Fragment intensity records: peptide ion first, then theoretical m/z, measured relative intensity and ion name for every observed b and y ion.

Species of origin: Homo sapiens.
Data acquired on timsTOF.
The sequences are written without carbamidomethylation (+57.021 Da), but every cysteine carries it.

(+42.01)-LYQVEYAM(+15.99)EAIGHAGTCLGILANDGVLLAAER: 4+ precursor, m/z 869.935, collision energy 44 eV
(304.162, 29) = y2
(446.236, 48) = y4
(447.224, 50) = b3
(559.320, 27) = y5
(621.346, 35) = y12^2
(672.404, 41) = y6
(706.399, 26) = y14^2
(771.472, 100) = y7
(828.494, 28) = y8
(943.521, 17) = y9
(1057.564, 13) = y10
(1128.601, 35) = y11
(1241.685, 16) = y12

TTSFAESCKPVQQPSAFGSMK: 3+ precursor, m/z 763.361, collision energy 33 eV
(278.153, 71) = y2
(412.702, 55) = y8^2
(422.207, 30) = y4
(437.203, 55) = b4
(476.731, 37) = y9^2
(637.283, 43) = b6
(640.312, 30) = y6
(702.869, 42) = y13^2
(724.315, 33) = b7
(727.344, 20) = y7
(732.843, 34) = b13^2
(782.884, 38) = y14^2
(824.397, 77) = y8
(824.885, 51) = b15^2
(826.400, 54) = y15^2
(890.921, 65) = y16^2
(926.440, 100) = y17^2
(952.456, 16) = y9
(999.974, 39) = y18^2
(1005.965, 57) = b19^2
(1043.490, 43) = y19^2
(1080.514, 51) = y10
(1179.583, 39) = y11
(1276.635, 56) = y12
(1336.620, 27) = b12

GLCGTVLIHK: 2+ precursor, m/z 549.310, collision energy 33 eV
(284.172, 30) = y2
(331.143, 49) = b3
(397.256, 51) = y3
(510.340, 55) = y4
(588.281, 48) = b6
(609.408, 44) = y5
(701.365, 100) = b7
(710.456, 75) = y6
(767.477, 44) = y7
(927.508, 78) = y8

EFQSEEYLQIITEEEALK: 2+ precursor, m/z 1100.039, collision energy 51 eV
(589.319, 64) = y5
(750.294, 100) = b6
(913.357, 18) = b7
(932.494, 41) = y8
(1154.500, 34) = b9
(1173.636, 47) = y10
(1286.720, 85) = y11

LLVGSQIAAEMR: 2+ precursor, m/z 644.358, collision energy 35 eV
(383.265, 62) = b4
(435.202, 45) = y3
(577.276, 62) = y5
(690.360, 51) = y6
(711.440, 78) = b7
(818.419, 100) = y7
(905.451, 56) = y8
(962.472, 74) = y9
(1061.541, 10) = y10

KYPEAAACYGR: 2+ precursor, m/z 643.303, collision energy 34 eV
(292.166, 33) = b2
(518.261, 28) = b4
(555.234, 46) = y4
(589.298, 23) = b5
(626.271, 34) = y5
(697.309, 35) = y6
(731.372, 35) = b7
(768.346, 57) = y7
(897.388, 29) = y8
(994.441, 100) = y9
(1157.504, 28) = y10

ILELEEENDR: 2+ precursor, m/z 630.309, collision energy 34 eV
(356.218, 82) = b3
(662.274, 60) = y5
(791.317, 44) = y6
(904.401, 67) = y7
(1033.443, 76) = y8
(1146.527, 100) = y9